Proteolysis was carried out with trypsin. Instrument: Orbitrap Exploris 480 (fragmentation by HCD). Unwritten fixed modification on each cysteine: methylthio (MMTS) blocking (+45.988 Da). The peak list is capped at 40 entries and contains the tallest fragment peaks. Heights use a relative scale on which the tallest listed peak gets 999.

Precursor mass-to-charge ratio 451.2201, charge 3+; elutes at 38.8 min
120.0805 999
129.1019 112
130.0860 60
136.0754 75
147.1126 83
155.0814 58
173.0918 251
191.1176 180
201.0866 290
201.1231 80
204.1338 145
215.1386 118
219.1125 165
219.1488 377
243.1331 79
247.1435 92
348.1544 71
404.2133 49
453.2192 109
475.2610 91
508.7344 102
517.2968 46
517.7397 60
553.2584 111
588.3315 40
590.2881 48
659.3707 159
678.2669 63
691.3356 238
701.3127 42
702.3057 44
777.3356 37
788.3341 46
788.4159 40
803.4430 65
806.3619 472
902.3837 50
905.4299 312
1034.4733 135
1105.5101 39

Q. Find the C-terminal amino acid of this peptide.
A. Residue: lysine (K).

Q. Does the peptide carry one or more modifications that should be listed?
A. Modifications to report: none.

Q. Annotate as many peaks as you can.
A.
147.1126	y_1
204.1338	y_2
475.2610	y_4
590.2881	y_5
691.3356	y_6
806.3619	y_7
905.4299	y_8
453.2192	y_8²⁺
1034.4733	y_9
517.7397	y_9²⁺
1105.5101	y_10
553.2584	y_10²⁺
247.1435	b_2
129.1019	y_1-H2O
130.0860	y_1-NH3
508.7344	b_9-NH3²⁺
219.1488	a_2
173.0918	internal AE-CO
191.1176	internal FA-CO
201.0866	internal AE
219.1125	internal FA
348.1544	internal FAE
120.0805	F immonium

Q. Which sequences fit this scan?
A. VFAEVDTDRDGK (confidence 99%)

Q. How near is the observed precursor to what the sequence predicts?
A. The error is -2.3 ppm, given a calculated m/z of 451.2211.

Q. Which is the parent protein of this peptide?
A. Uncharacterized protein (AXG93_1864s1440, A0A176WRV2), residues 367 to 378; it is shared, with other genes numbering 1.

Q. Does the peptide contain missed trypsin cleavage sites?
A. 1, C-terminal to R9.

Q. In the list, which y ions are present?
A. y1, y2, y4, y5, y6, y7, y8, y9 and y10.